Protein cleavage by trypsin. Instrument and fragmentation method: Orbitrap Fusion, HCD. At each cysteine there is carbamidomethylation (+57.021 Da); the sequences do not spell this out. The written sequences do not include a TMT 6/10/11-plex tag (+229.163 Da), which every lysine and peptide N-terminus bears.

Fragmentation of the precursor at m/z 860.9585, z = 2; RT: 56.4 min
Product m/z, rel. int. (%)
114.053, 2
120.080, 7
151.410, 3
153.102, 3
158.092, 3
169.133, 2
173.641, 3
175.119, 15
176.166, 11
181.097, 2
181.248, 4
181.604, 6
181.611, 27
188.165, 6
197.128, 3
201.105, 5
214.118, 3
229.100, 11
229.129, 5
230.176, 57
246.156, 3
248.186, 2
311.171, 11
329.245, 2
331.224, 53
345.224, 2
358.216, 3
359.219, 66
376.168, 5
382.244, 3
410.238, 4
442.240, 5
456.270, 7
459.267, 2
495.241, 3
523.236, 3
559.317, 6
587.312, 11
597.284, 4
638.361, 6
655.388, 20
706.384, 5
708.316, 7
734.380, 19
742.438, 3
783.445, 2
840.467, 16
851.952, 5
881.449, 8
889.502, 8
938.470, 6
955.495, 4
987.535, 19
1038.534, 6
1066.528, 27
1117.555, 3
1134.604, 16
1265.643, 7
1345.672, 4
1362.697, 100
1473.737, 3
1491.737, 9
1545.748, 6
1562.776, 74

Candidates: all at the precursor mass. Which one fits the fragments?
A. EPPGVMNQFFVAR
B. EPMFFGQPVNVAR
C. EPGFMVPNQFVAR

EPMFFGQPVNVAR, labeled B. Matched b and y ions per candidate: 8 for A, 17 for B and 8 for C.

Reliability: 99%
Interpreted peaks:
y12: 1362.697
b7: 1066.528
y6: 655.388
y9: 987.535
b4: 734.380
y8: 840.467
y10: 1134.604
y1: 175.119
internal PM: 229.100
internal PVN: 311.171
b3: 587.312
b5: 881.449
b2: 456.270
y11: 1265.643
imm F: 120.080
internal PMFFGQ: 708.316
a7: 1038.534
a3: 559.317
b6: 938.470
y6-17: 638.361
parent-18(2+): 851.952
y4-17: 442.240
internal PM-28: 201.105
internal PMF: 376.168
y2-17: 229.129
y12-17: 1345.672
internal PVNV: 410.238
y1-17: 158.092
internal PV: 197.128
y2: 246.156
internal PMFF: 523.236
internal VN: 214.118
y4: 459.267
y7: 783.445
internal PV-28: 169.133
y3: 345.224